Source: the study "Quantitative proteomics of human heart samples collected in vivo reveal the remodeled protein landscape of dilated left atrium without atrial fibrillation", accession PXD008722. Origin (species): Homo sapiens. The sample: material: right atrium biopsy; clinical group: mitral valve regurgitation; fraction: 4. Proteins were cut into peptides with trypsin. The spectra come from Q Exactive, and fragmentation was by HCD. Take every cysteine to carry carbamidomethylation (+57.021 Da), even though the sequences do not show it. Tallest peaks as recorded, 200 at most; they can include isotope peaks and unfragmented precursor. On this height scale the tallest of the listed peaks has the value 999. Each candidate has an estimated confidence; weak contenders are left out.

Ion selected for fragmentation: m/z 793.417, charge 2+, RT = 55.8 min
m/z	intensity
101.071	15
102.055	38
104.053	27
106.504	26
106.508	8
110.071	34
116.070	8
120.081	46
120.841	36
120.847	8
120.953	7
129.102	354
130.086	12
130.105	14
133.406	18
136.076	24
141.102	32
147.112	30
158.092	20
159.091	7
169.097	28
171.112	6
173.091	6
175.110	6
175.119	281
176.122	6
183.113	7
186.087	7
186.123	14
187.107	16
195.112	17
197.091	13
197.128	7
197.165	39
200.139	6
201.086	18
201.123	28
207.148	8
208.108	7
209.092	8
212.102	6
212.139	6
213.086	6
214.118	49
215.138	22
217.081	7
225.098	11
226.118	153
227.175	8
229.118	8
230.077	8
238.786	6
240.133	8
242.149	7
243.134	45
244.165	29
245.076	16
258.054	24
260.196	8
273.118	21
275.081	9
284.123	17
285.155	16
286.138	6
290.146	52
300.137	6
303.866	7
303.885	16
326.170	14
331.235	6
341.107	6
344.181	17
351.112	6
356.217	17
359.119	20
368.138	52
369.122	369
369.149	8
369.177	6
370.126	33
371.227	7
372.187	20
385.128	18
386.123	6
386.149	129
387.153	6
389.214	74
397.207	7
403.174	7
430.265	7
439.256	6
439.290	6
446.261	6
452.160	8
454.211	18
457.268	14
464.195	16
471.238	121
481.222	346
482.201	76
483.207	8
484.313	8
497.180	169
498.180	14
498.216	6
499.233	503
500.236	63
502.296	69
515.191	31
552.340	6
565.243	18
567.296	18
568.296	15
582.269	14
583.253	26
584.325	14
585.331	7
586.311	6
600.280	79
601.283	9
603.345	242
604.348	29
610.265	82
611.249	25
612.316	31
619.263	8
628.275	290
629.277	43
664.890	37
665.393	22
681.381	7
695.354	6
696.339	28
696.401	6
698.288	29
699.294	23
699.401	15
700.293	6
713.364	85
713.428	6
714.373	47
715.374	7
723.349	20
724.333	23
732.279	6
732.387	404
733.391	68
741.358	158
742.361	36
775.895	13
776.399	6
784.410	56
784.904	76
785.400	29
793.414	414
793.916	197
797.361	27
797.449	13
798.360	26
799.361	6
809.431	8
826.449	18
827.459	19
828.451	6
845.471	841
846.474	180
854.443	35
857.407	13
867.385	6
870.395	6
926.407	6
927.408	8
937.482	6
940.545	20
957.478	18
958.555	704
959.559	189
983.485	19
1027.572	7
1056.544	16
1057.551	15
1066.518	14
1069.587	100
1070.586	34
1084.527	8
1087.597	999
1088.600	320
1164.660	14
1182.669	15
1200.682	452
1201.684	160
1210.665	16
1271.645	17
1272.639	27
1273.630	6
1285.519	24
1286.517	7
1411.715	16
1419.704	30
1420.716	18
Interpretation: CN[Ammonia-loss]KLEILETIVDR
Est. probability: 90%
Mods: ammonia loss on N2; Elemental formula: C68H116N18O23S; Calculated mass: 1584.8181 Da; Share of listed intensity explained: 81%; Backbone bonds with an ion: 11 of 12; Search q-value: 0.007
Peak annotations: imm E = 102.06, y1-17 = 158.09, y1 = 175.12, y1 isotope = 176.12, internal-TI-18 = 197.13, internal-TI = 215.14, internal-N[Ammonia-loss]K = 226.12, internal-IL = 227.18, internal-LE = 243.13, b2 = 258.05, y2-17 = 273.12, y2 = 290.15, internal-LET-18 = 326.17, internal-LET = 344.18, internal-LEI = 356.22, b3-18 = 368.14, b3-17 = 369.12, b3-17 isotope = 370.13, internal-KLE = 371.23, y3-17 = 372.19, b3 = 386.15, b3 isotope = 387.15, y3 = 389.21, internal-ILET = 457.27, a4 = 471.24, b4-18 = 481.22, b4-17 = 482.20, b4-17 isotope = 483.21, internal-KLEI = 484.31, b4 = 499.23, b4 isotope = 500.24, y4 = 502.30, a5 = 600.28, a5 isotope = 601.28, y5 = 603.35, y5 isotope = 604.35, b5-18 = 610.27, b5-17 = 611.25, b5 = 628.28, b5 isotope = 629.28, y11^2 = 664.89, y11^2 isotope = 665.39, a6 = 713.36, a6 isotope = 714.37, a6 2nd isotope = 715.37, b6-18 = 723.35, b6-17 = 724.33, y6 = 732.39, y6 isotope = 733.39, b6 = 741.36, b6 isotope = 742.36, prec-18^2 = 784.41, prec-17^2 = 784.90, prec-17^2 isotope = 785.40, prec^2 = 793.41, prec^2 isotope = 793.92, a7 = 826.45, y7-18 = 827.46, y7-17 = 828.45, y7 = 845.47, y7 isotope = 846.47, b7 = 854.44, y8-18 = 940.55, y8 = 958.56, y8 isotope = 959.56, b8 = 983.49, a9 = 1056.54, a9 isotope = 1057.55, b9-18 = 1066.52, y9-18 = 1069.59, y9-18 isotope = 1070.59, b9 = 1084.53, y9 = 1087.60, y9 isotope = 1088.60, y10-18 = 1182.67, y10 = 1200.68, y10 isotope = 1201.68, b12 = 1411.72